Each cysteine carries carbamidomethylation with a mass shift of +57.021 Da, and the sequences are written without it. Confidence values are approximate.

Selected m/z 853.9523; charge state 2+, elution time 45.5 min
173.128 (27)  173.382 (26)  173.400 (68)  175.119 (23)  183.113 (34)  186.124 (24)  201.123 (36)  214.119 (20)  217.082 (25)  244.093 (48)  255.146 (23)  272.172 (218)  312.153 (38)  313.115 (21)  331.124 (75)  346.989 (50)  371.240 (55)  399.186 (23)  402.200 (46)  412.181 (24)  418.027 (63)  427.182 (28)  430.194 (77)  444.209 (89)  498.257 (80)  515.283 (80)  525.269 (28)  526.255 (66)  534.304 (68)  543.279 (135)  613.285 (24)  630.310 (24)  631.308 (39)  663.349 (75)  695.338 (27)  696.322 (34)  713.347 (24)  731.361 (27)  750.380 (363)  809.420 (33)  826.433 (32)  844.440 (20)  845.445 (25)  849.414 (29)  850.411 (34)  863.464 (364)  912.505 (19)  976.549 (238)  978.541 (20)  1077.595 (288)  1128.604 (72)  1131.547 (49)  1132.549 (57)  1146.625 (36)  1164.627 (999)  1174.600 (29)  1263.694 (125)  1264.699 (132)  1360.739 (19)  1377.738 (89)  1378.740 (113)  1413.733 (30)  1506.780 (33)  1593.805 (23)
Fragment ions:
- 173.13: a2
- 175.12: y1
- 183.11: b2-H2O
- 186.12: internal NV-CO
- 201.12: b2
- 214.12: internal NV
- 217.08: internal SE
- 244.09: internal EN
- 255.15: y2-NH3
- 272.17: y2
- 312.15: b3-H2O
- 313.12: internal SEN-H2O
- 331.12: internal SEN
- 371.24: y3
- 402.20: internal NVST
- 427.18: b4-NH3
- 430.19: internal SENV
- 444.21: b4
- 515.28: a5
- 525.27: b5-H2O
- 526.26: b5-NH3
- 534.30: y4
- 543.28: b5
- 613.29: b6-NH3
- 630.31: b6
- 663.35: y5
- 713.35: b7-H2O
- 731.36: b7
- 750.38: y6
- 826.43: b8-H2O
- 844.44: b8
- 845.45: precursor-NH3++
- 863.46: y7
- 976.55: y8
- 1077.60: y9
- 1146.63: y10-H2O
- 1164.63: y10
- 1263.69: y11
- 1264.70: y11 isotope
- 1377.74: y12
- 1378.74: y12 isotope
- 1506.78: y13
- 1593.81: y14
Putative peptide: LSENVSTLLSEYVPR [confident, 99%]
Chemical formula: C75H123N19O26 | Monoisotopic mass: 1705.8887 Da | Cleavages seen: 14 of 14 | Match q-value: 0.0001 | Measured neutral mass: 1705.890 Da | Residues the ladder does not order: none

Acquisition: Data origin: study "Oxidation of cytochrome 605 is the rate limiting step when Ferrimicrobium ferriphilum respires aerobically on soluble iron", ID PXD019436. Species of origin: Ferrimicrobium acidiphilum DSM 19497. Recorded for this sample: run type: fraction series; strain: DSM 19497; material: cells; fraction: basic reverse phase fraction 02. The proteins were cleaved with trypsin. Instrument = Orbitrap Fusion; fragmentation = HCD.